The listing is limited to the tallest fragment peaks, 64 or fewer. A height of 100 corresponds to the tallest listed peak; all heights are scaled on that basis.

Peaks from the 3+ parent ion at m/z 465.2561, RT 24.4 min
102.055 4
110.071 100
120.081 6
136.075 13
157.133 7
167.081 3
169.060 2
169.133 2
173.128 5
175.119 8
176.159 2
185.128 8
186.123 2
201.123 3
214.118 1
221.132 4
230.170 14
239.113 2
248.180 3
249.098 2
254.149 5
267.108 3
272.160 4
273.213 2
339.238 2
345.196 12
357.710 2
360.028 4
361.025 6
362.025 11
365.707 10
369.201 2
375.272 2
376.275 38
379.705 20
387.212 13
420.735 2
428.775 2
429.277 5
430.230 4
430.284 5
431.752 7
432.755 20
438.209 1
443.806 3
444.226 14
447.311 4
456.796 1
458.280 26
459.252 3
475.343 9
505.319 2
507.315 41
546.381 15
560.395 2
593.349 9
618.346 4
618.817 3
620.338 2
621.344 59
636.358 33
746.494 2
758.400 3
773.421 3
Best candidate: (tmt)-DLYHEMK(tmt) (high)
Modified residues: a TMT 6/10/11-plex tag on the N-terminus and a TMT 6/10/11-plex tag on K7; Formula: C57[13C]8H102N12[15N]2O17S; Matched intensity: 69%; Cleavages seen: 6 of 6; Observed mass: 1392.746 Da; Residues whose order the peaks leave open: none
Identified fragments:
| m/z | ion |
|---|---|
| 102.055 | imm. E |
| 110.071 | imm. H |
| 136.075 | imm. Y |
| 230.170 | tag ion |
| 239.113 | HE-CO internal |
| 249.098 | HE-H2O internal |
| 267.108 | HE internal |
| 345.196 | b1 |
| 376.275 | y1 |
| 379.705 | b4++ |
| 387.212 | y4++ |
| 430.284 | a2 |
| 444.226 | b5++ |
| 458.280 | b2 |
| 459.252 | precursor-H2O+++ |
| 507.315 | y2 |
| 593.349 | a3 |
| 618.346 | y3-H2O |
| 621.344 | b3 |
| 636.358 | y3 |
| 758.400 | b4 |
| 773.421 | y4 |

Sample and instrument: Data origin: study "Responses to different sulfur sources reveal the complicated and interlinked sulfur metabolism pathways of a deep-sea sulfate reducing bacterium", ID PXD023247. This one is from Oceanidesulfovibrio marinus. The sample: run type: fraction series; strain: CS1; material: cells. Protease: trypsin. Acquisition details: instrument Q Exactive Plus, fragmentation HCD.